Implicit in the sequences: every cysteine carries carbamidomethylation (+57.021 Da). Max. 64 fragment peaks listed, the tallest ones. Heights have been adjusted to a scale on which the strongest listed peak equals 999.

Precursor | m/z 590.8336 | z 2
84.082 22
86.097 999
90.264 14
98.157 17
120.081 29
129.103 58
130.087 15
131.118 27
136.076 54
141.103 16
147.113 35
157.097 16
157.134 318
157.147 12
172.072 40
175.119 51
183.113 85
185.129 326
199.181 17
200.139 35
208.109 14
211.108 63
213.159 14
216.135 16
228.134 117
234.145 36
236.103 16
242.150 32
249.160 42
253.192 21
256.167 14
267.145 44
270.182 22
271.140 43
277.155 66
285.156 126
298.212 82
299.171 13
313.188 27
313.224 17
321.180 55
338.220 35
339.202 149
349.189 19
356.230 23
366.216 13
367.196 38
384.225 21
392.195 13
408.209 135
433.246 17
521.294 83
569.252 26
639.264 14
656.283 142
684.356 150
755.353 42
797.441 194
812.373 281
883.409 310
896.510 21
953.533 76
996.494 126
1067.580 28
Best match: LNGVIYISSSK
Reliability: 99%
Formula: C53H89N13O17 | Bond coverage: 10 of 10
Annotation:
84.082 22 immonium K-NH3
86.097 999 immonium L/I
90.264 14 ?
98.157 17 ?
120.081 29 ?
129.103 58 y1-H2O
130.087 15 y1-NH3
131.118 27 ?
136.076 54 immonium Y
141.103 16 ?
147.113 35 y1
157.097 16 int GV
157.134 318 ?
157.147 12 ?
172.072 40 int NG
175.119 51 ?
183.113 85 ?
185.129 326 ?
199.181 17 ?
200.139 35 a2
208.109 14 ?
211.108 63 b2-NH3
213.159 14 int VI
216.135 16 y2-H2O
228.134 117 b2
234.145 36 y2
236.103 16 ?
242.150 32 ?
249.160 42 int IY-CO
253.192 21 ?
256.167 14 ?
267.145 44 b3-H2O
270.182 22 int GVI
271.140 43 int NGV
277.155 66 int IY
285.156 126 b3
298.212 82 ?
299.171 13 ?
313.188 27 ?
313.224 17 ?
321.180 55 y3
338.220 35 ?
339.202 149 ?
349.189 19 ?
356.230 23 a4
366.216 13 b4-H2O
367.196 38 b4-NH3
384.225 21 b4
392.195 13 ?
408.209 135 y4
433.246 17 int GVIY
521.294 83 y5
569.252 26 ?
639.264 14 ?
656.283 142 ?
684.356 150 y6
755.353 42 ?
797.441 194 y7
812.373 281 ?
883.409 310 ?
896.510 21 y8
953.533 76 y9
996.494 126 ?
1067.580 28 y10
Probably mixed in: AIIAGVSCYAR, charge 2, m/z 590.81; its peaks: 175.12 = y1, 185.13 = b2, 298.21 = b3, 569.25 = y4, 656.28 = y5, 755.35 = y6, 812.37 = y7, 883.41 = y8, 996.49 = y9

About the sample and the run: For digestion, trypsin was used. MS2 fragmentation method: HCD.